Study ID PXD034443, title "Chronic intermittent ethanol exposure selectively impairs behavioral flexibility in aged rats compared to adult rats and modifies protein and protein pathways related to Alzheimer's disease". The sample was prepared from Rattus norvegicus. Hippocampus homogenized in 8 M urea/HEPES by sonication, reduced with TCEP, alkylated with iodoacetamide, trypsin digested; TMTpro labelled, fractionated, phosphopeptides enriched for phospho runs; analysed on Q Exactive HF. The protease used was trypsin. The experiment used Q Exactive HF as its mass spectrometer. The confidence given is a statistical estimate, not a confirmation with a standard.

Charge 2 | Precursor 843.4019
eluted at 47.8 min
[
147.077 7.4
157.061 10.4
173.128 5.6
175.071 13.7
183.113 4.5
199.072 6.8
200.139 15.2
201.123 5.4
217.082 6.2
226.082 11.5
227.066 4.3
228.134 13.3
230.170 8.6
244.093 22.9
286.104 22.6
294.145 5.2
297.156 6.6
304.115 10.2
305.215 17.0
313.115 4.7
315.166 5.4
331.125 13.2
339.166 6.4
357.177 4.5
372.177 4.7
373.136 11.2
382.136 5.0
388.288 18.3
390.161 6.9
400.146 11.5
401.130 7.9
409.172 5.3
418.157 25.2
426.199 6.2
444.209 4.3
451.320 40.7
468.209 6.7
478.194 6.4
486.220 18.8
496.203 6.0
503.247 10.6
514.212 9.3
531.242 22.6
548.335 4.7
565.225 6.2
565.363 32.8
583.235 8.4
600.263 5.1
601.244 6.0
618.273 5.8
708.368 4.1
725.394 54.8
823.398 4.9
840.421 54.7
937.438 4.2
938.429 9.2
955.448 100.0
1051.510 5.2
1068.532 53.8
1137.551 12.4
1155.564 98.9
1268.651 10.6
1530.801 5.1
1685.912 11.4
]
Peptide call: SSENLSLDDC(cam)NK(tmtpro)
Chance of being right: 99%
Other possibilities: n/a
Modified residues: carbamidomethylation on C10 and a TMTpro tag on K12
Formula: C61[13C]7H113N17[15N]2O28S
Calculated monoisotopic mass: 1684.7899 Da
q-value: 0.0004
Source protein: MAP7 domain-containing protein 2 (Map7d2, D4A4L4)
Order not fixed by the main ion series: none
Annotation:
955.448  y5+
1155.564  y7+
725.394  y3+
840.421  y4+
1068.532  y6+
451.320  y1+
565.363  y2+
418.157  b4+
244.093  internal EN
286.104  b3-H2O+
531.242  b5+
305.215  cleaved tag
200.139  internal NL-CO
175.071  b2+
228.134  internal NL
331.125  internal SEN
1137.551  y7-H2O+
400.146  b4-H2O+
226.082  internal EN-H2O
1268.651  y8+
503.247  a5+
157.061  b2-H2O+
304.115  b3+
514.212  b5-NH3+
938.429  y5-NH3+
401.130  b4-NH3+
147.077  a2+
390.161  a4+
199.072  internal SE-H2O
297.156  internal NLS-H2O
339.166  internal ENL-H2O
217.082  internal SE
601.244  b6-NH3+
618.273  b6+
173.128  internal LS-CO
315.166  internal NLS
201.123  internal LS
1051.510  y6-NH3+
600.263  b6-H2O+
823.398  y4-NH3+
313.115  internal SEN-H2O
548.335  y2-NH3+
183.113  internal LS-H2O
357.177  internal ENL
444.209  internal SENL
937.438  y5-H2O+
708.368  y3-NH3+